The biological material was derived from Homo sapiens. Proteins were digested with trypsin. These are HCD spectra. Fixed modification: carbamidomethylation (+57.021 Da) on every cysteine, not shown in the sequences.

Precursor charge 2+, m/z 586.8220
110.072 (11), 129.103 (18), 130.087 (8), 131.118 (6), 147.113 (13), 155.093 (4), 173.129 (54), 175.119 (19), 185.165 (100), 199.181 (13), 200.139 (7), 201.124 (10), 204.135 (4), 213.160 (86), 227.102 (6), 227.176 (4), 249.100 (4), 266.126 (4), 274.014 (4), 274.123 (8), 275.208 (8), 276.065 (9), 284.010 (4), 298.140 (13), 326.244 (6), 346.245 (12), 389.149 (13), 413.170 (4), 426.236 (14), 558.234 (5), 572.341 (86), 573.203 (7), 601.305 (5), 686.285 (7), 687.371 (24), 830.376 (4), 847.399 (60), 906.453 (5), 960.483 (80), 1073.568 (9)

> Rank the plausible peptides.
VLLCDPEAKK (confidence 0.99)

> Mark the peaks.
147.113 [y1] | 275.208 [y2] | 346.245 [y3] | 572.341 [y5] | 687.371 [y6] | 847.399 [y7] | 960.483 [y8] | 1073.568 [y9] | 213.160 [b2] | 326.244 [b3] | 601.305 [b5] | 129.103 [y1-H2O] | 130.087 [y1-NH3] | 830.376 [y7-NH3] | 185.165 [a2] | 199.181 [int LL-CO] | 200.139 [int AK] | 227.102 [int PE] | 227.176 [int LL] | 274.123 [int LC] | 276.065 [int CD] | 298.140 [int PEA] | 389.149 [int LCD] | 413.170 [int DPEA] | 426.236 [int PEAK]

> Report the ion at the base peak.
m/z 185.165 is assigned as a2, that is, the first 2 residues (VL), charge 1+, minus CO.